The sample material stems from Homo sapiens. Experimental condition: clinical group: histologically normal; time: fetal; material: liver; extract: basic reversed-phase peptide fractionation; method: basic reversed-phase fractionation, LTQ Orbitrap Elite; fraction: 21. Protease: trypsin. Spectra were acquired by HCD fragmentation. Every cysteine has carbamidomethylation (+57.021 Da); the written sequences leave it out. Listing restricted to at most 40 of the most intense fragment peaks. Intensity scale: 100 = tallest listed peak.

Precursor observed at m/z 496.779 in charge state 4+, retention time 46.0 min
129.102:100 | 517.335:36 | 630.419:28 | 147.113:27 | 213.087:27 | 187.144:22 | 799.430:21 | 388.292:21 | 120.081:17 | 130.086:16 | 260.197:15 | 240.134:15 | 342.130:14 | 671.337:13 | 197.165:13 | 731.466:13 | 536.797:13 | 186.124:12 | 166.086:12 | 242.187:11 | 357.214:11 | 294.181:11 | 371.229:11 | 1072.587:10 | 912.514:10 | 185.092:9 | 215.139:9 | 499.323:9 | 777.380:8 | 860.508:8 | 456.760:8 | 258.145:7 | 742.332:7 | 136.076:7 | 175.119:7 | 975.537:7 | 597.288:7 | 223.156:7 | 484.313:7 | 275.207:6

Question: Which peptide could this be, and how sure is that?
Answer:
- KIDQEGKIPDETLEKLK	confident, 99%

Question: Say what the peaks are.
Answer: 129.102: y1-H2O; 517.335: y4; 630.419: y5; 147.113: y1; 213.087: PD internal; 187.144: TL-CO internal; 799.430: b7; 388.292: y3; 130.086: y1-NH3; 260.197: y2; 240.134: EK-H2O internal; 342.130: PDE internal; 671.337: b6; 731.466: y6; 536.797: y9^2; 186.124: GK internal; 242.187: b2; 357.214: b3; 371.229: LEK internal; 1072.587: y9; 912.514: b8; 185.092: PD-CO internal; 215.139: TL internal; 499.323: y4-H2O; 860.508: y7; 456.760: b8^2; 258.145: EK internal; 975.537: y8; 597.288: b5-NH3; 484.313: LEKL internal

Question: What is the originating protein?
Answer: Complex I assembly factor ACAD9, mitochondrial (ACAD9, Q9H845), residues 86 to 102.